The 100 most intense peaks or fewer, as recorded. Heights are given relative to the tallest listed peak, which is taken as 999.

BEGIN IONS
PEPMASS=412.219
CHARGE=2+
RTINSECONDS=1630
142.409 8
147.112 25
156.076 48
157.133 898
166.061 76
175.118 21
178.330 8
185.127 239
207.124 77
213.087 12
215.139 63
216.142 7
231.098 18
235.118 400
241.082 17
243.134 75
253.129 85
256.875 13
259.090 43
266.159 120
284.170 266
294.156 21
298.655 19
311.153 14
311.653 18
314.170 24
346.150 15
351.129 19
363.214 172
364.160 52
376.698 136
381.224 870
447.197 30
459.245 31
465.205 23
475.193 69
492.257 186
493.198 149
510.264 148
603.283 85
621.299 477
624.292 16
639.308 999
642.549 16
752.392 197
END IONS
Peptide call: ALEEPHK [99%]
Modifications: none
Chemical formula: C36H58N10O12
Matched intensity: 90%
Backbone bonds with an ion: 6 of 6
Peak identities: y1 = 147.112, a2 = 157.133, b2 = 185.127, internal PH-CO = 207.124, internal LE-CO = 215.139, internal LE-CO iso1 = 216.142, internal EE-CO = 231.098, internal PH = 235.118, internal EE-H2O = 241.082, internal LE = 243.134, internal EE = 259.090, y2-H2O = 266.159, y2 = 284.170, y5-H2O^2 = 311.153, b3 = 314.170, internal EPH-H2O = 346.150, y3-H2O = 363.214, internal EPH = 364.160, y6^2 = 376.698, y3 = 381.224, y4-H2O = 492.257, internal EEPH = 493.198, y4 = 510.264, y5-H2O = 621.299, y5 = 639.308, y6 = 752.392

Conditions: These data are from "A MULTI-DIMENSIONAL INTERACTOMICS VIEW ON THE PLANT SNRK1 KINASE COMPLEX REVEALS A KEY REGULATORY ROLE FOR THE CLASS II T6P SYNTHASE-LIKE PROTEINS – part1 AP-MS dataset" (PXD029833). The sample under study is from Arabidopsis thaliana. Peptides were generated by digestion with trypsin.